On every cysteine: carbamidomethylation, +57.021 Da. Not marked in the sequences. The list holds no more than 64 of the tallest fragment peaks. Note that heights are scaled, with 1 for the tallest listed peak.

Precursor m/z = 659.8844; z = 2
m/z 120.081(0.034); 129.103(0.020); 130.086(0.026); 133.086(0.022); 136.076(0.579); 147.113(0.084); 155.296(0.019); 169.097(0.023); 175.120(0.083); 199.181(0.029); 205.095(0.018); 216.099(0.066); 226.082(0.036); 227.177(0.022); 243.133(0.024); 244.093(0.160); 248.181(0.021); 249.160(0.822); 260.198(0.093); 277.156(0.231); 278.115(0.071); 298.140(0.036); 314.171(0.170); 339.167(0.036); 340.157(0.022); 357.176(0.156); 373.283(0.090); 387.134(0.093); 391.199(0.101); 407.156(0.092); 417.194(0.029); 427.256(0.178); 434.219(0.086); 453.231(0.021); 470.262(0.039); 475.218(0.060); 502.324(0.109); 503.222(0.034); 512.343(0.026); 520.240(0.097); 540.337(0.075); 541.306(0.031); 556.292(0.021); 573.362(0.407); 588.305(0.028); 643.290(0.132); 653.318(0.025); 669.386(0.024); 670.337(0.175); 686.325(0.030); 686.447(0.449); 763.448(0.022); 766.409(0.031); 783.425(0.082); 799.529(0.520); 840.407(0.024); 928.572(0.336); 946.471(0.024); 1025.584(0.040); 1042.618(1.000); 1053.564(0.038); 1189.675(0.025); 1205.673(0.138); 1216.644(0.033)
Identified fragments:
- y1 +K, 147.113
- y2 +I, 260.198
- y3 +L, 373.283
- y4 +E, 502.324
- y5 +A, 573.362
- y6 +I, 686.447
- y7 +L, 799.529
- y8 +E, 928.572
- y9 +N, 1042.618
- y10 +Y, 1205.673
- b2 +LY, 277.156
- b3 +N, 391.199
- b4 +E, 520.240
- y1-H2O, 129.103
- y1-NH3, 130.086
- y9-NH3, 1025.584
- a2, 249.160
- int. LI-CO, 199.181
- int. NE-CO, 216.099
- int. NE-H2O, 226.082
- int. LI, 227.177
- int. EL, 243.133
- int. NE, 244.093
- int. YN, 278.115
- int. IAE, 314.171
- int. NEL-H2O, 339.167
- int. NEL, 357.176
- int. YNE, 407.156
- int. ELIA, 427.256
- int. NELI, 470.262
- imm Y, 136.076
Best hit: LYNELIAELIK 0.99
Modifications: none | Mass error: -0.1 ppm | Explained intensity: 81% | Backbone bonds with an ion: 10 of 10 | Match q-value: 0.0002 | Source protein: Proteasome activator complex subunit 4B-like (LOC113498779, A0A7E5W289) | Observed mass: 1317.754 Da

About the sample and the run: Species in the dataset: Spodoptera frugiperda and Trichoplusia ni. Conditions of this sample: strain: High Five; material: cells; extract: tryptic peptides, high pH reversed-phase prefractionated; method: MaxQuant Andromeda peak list, HCD FTMS. enzyme=trypsin. The software merged each recognised isotope cluster into one peak at charge 1.